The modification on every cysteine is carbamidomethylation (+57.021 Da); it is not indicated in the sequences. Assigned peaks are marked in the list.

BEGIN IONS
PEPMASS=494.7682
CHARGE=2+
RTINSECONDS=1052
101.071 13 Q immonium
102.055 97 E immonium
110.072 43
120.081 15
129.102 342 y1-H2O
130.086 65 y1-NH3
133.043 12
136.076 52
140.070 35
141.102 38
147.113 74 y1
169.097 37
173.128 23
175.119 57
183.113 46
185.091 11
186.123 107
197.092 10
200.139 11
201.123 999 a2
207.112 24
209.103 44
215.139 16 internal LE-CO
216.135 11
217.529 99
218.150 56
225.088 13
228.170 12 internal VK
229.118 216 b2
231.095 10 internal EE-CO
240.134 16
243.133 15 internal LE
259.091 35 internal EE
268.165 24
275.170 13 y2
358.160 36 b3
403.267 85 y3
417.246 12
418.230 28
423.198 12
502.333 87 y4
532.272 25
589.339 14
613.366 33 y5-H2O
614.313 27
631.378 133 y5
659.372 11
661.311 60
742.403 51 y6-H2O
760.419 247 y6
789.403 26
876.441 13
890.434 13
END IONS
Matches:
* DLEEVKQK (99%)
Elemental formula: C42H73N11O16
Precursor mass error: -1.8 ppm
Explained intensity: 72%
Cleavages seen: 6 of 7
Protein match: Apolipoprotein A-I (APOA1, P15497)
Residues: 112-119
Measured neutral mass: 987.522 Da

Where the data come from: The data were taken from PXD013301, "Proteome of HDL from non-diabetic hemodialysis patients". The sample was prepared from Homo sapiens. Sample conditions: material: HDL from plasma; clinical group: healthy control (potential kidney donor). Proteolysis was carried out with trypsin. Instrument used: Q Exactive.